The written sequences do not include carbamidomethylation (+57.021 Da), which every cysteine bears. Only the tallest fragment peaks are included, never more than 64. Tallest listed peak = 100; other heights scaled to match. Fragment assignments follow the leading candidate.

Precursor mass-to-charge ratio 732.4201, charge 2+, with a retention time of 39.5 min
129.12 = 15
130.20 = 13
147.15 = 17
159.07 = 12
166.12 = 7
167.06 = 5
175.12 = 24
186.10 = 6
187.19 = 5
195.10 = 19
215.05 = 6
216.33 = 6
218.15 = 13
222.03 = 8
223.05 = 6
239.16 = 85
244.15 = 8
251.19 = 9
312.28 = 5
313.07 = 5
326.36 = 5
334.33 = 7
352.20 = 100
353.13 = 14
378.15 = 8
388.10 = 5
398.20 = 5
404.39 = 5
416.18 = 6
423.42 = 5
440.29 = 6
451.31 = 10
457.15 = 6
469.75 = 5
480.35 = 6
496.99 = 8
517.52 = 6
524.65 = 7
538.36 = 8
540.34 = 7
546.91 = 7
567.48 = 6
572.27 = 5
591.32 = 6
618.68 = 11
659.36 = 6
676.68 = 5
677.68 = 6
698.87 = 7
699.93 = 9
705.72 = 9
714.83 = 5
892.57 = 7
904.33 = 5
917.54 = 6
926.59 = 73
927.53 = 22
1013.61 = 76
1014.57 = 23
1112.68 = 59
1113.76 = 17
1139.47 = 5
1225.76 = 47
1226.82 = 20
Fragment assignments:
* 175.12 = y1
* 239.16 = b2
* 334.33 = b3-H2O
* 352.20 = b3
* 353.13 = b3 isotope
* 423.42 = a4
* 451.31 = b4
* 538.36 = b5
* 659.36 = y7
* 926.59 = y10
* 927.53 = y10 isotope
* 1013.61 = y11
* 1014.57 = y11 isotope
* 1112.68 = y12
* 1113.76 = y12 isotope
* 1225.76 = y13
* 1226.82 = y13 isotope
Putative IDs: {"THLVSPAVAAATAVR": "99%"}
PTMs: none | Calculated monoisotopic mass: 1462.8256 Da | Precursor error: +0.0 ppm | Matched intensity: 63% | Backbone bonds with an ion: 6 of 14 | Taxon: Mycolicibacterium smegmatis | Measured neutral mass: 1462.826 Da | Residues the ladder does not order: T1-H2, P6-V8, A9-V14

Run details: The sample was prepared from Mycolicibacterium smegmatis. Recorded for this sample: material: whole cells; medium: Middlebrook 7H9; time: mid-exponential phase (OD600 0.8); genotype: wild type. Digested with trypsin. Mass spectrometer: Orbitrap Fusion. Expect fragment mass errors of up to 0.5 m/z.